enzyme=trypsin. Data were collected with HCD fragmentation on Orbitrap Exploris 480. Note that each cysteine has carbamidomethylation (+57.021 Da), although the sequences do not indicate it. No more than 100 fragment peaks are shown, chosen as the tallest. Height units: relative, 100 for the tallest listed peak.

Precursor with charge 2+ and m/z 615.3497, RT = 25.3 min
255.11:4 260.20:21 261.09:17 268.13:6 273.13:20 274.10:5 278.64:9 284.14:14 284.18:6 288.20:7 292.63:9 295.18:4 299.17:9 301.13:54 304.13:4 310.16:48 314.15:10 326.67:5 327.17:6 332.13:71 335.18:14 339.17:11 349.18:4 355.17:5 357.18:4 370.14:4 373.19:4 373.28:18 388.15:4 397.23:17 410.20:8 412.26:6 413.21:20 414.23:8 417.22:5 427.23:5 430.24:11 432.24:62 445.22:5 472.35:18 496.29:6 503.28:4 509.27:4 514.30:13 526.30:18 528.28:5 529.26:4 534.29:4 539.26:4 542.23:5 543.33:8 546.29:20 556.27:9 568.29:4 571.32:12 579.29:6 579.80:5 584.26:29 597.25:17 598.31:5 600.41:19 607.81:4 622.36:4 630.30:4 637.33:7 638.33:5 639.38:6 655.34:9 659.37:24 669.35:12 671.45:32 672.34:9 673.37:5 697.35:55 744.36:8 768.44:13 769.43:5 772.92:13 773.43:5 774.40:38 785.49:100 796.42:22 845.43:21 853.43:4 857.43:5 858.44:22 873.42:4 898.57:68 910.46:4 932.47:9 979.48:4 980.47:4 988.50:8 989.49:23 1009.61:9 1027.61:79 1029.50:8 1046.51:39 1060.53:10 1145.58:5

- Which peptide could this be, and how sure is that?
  {"AMEINAQVILK": "99%"}

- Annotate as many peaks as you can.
  260.20 -> y2, 299.17 -> internal INA, 304.13 -> a3, 314.15 -> internal NAQ, 332.13 -> b3, 339.17 -> internal EIN-H2O, 357.18 -> internal EIN, 373.28 -> y3, 412.26 -> internal AQVI, 413.21 -> internal NAQV, 472.35 -> y4, 542.23 -> b5-NH3, 571.32 -> y10-NH3^2+, 600.41 -> y5, 671.45 -> y6, 785.49 -> y7, 898.57 -> y8, 1009.61 -> y9-H2O, 1027.61 -> y9
Looks chimeric with: HYPWLVGGSADLNPSTK/3 at m/z 614.64, with 301.13 -> b2, 432.24 -> y4, 546.29 -> y5, 584.26 -> b4, 659.37 -> y6, 697.35 -> b5, 774.40 -> y7, 845.43 -> y8, 853.43 -> b7, 910.46 -> b8, 932.47 -> y9, 989.49 -> y10, 1046.51 -> y11, 1145.58 -> y12